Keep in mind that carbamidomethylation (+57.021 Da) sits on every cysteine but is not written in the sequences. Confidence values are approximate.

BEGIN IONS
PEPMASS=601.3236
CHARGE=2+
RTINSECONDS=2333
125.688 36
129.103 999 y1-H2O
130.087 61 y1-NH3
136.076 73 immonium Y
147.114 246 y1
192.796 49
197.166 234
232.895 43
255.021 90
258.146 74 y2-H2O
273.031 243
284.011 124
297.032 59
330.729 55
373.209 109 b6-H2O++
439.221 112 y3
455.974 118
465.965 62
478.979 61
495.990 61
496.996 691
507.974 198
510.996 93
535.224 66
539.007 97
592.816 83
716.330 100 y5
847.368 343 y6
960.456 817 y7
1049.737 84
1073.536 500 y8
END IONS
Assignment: KIIMNYYEK, probability 99%
Modified residues: none
Chemical formula: C56H88N12O15S
Calculated mass: 1200.6213 Da
Precursor mass error: +9.5 ppm
Share of listed intensity explained: 57%
Bonds covered: 6 of 8
Species: Homo sapiens
Stretches of unproven order: N5-Y6, Y7-E8

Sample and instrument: The sample derives from Homo sapiens. Precursors were fragmented using HCD.